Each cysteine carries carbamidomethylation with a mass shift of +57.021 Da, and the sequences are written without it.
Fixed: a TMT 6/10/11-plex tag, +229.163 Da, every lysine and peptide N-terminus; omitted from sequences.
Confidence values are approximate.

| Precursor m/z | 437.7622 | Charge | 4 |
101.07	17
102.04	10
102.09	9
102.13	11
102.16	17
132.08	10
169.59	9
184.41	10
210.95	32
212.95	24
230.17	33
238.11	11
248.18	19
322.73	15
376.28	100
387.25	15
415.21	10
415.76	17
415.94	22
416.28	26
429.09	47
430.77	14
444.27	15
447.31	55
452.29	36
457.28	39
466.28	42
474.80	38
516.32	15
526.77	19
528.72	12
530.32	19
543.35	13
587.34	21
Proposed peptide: KGEGTQNQAK (high, 99%)
Modifications: only the fixed ones; Molecular formula: C66[13C]12H133N18[15N]3O23; Precursor error: +0.0 ppm; Matched intensity: 47%; Bond coverage: 8 of 9; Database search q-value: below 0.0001; Protein: Ribosome-binding protein 1 (Rrbp1, F1M853); Protein positions: 260-269; Protein's organism: Rattus norvegicus; Residues the ladder does not order: K1-G2
Annotated peaks:
101.07	17 imm. Q
102.04	10 ?
102.09	9 ?
102.13	11 ?
102.16	17 ?
132.08	10 ?
169.59	9 ?
184.41	10 ?
210.95	32 ?
212.95	24 ?
230.17	33 cleaved tag
238.11	11 ?
248.18	19 ?
322.73	15 b2++
376.28	100 y1
387.25	15 b3++
415.21	10 ?
415.76	17 b4++
415.94	22 ?
416.28	26 ?
429.09	47 ?
430.77	14 ?
444.27	15 ?
447.31	55 y2
452.29	36 ?
457.28	39 b5-H2O++
466.28	42 b5++
474.80	38 ?
516.32	15 ?
526.77	19 ?
528.72	12 ?
530.32	19 b6++
543.35	13 ?
587.34	21 b7++

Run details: Biological source: Rattus norvegicus. Conditions of this sample: strain: INS-1E; material: cell lysate; medium: Krebs-Ringer bicarbonate HEPES buffer; multiplexed conditions: high glucose 16.7 mM and low glucose 2.5 mM at 5, 30 and 60 min. The digest was prepared with trypsin. Measured on LTQ Orbitrap Elite.